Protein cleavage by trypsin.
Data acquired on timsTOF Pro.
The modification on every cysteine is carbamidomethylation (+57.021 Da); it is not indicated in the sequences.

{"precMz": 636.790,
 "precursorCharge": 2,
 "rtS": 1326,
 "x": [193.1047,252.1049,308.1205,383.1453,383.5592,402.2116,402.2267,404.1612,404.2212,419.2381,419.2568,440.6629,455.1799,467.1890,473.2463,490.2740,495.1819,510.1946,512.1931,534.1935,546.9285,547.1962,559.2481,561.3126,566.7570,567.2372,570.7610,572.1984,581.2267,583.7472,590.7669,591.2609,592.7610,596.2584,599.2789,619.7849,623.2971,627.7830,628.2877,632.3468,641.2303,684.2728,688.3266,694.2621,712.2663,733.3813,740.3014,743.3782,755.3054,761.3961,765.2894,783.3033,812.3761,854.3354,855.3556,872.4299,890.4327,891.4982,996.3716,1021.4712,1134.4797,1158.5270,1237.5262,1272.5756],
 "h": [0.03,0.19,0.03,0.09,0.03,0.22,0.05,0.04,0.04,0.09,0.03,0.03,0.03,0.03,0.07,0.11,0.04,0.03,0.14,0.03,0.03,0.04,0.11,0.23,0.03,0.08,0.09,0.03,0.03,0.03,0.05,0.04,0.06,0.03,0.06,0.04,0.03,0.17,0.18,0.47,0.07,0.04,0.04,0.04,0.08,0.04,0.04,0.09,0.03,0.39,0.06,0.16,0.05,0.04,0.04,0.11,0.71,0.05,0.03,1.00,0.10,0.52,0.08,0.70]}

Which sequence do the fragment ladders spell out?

The precursor at m/z 636.790, charge 2+, has a neutral mass of 1271.565 Da.

y ions read from the C-terminal end; the starting point is water plus a proton (19.018):
y(n) 419.2381: +400.2203 = a stretch of undetermined residues
y(n) 490.2740: +71.0359 = A
y(n) 561.3126: +71.0386 = A
y(n) 632.3468: +71.0342 = A
y(n) 761.3961: +129.0493 = E
y(n) 890.4327: +129.0366 = E
y(n) 1021.4712: +131.0385 = M
y(n) 1158.5270: +137.0558 = H
Taking the last y ion from MH+ leaves 114.05 = maybe N, or G + G

The b-ion series, read from the N-terminus, with a start of 1.007 (one proton):
b(n) 252.1049: +251.0976 = maybe H + N; order not shown
b(n) 383.1453: +131.0404 = M
b(n) 512.1931: +129.0478 = E
b(n) 641.2303: +129.0372 = E
b(n) 712.2663: +71.0360 = A
b(n) 783.3033: +71.0370 = A
b(n) 854.3354: +71.0321 = A
Subtracting water and the last b ion from MH+: 400.23 = a stretch of undetermined residues

Combined: [114.05 Da]HMEEAAA[400.2203 Da]. These steps give only the mass of each gap.

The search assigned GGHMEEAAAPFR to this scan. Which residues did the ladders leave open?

The gap of 114.05 is GG, calculated 114.043.
The gap of 400.2203 is PFR, calculated 400.222.
Its calculated mass is 1271.572 Da, and the precursor gives 1271.565.

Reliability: 99%
Fragment annotation: 1021.4712 -> y(9), 890.4327 -> y(8), 1272.5756 -> precursor, 1158.5270 -> y(10), 632.3468 -> y(6), 761.3961 -> y(7), 561.3126 -> y(5), 402.2116 -> y(3)-NH3, 252.1049 -> b(3), 628.2877 -> precursor-H2O++ isotope, 627.7830 -> precursor-H2O++, 783.3033 -> b(8), 512.1931 -> b(5), 872.4299 -> y(8)-H2O, 490.2740 -> y(4), 419.2381 -> y(3), 570.7610 -> y(10)-H2O++, 383.1453 -> b(4), 743.3782 -> y(7)-H2O, 712.2663 -> b(7), 473.2463 -> y(4)-NH3, 641.2303 -> b(6), 599.2789 -> y(11)-H2O++, 765.2894 -> b(8)-H2O, 684.2728 -> a(7), 694.2621 -> b(7)-H2O, 854.3354 -> b(9), 755.3054 -> a(8), 467.1890 -> b(10)-H2O++